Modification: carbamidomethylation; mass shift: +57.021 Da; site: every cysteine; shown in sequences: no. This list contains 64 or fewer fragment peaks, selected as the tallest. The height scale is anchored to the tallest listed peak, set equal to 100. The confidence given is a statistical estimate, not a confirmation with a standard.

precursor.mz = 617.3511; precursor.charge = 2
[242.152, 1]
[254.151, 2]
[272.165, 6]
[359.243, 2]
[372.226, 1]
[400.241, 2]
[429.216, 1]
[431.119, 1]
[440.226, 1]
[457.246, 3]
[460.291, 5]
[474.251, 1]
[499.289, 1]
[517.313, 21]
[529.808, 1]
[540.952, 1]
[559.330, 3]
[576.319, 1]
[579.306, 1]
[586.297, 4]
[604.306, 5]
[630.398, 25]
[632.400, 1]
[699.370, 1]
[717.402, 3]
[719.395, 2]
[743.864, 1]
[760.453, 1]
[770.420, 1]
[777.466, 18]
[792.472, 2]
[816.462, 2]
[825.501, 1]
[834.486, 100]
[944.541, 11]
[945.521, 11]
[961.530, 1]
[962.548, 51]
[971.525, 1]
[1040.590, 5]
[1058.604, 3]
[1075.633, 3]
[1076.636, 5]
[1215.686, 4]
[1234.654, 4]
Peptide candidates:
1) SALQGFLGTLAR (0.99)
Calculated mass: 1232.6877 Da
Precursor error: -0.1 ppm
Share of listed intensity explained: 84%
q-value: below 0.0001
Measured neutral mass: 1232.688 Da
Ions assigned:
359.243	y3 +LAR
460.291	y4 +T
517.313	y5 +G
630.398	y6 +L
777.466	y7 +F
834.486	y8 +G
962.548	y9 +Q
1075.633	y10 +L
272.165	b3 +SAL
457.246	b5 +QG
717.402	b7 +FL
944.541	y9-H2O
945.521	y9-NH3
1058.604	y10-NH3
529.808	y10-NH3^2
254.151	b3-H2O
586.297	b6-H2O
971.525	b10-NH3
242.152	internal-LQ

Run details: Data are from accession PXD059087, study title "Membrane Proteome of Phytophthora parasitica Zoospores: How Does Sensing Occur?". Biological source: Phytophthora nicotianae. The sample: material: zoospore flagella membrane fraction; time: zoospore stage; medium: V8 liquid medium, then 2% water agar for 7 days, zoospores released in water; extract: membrane-enriched (Mem-PER), SDS-PAGE gel band in-gel tryptic digest. The protease used was trypsin. The spectra were recorded on timsTOF Pro.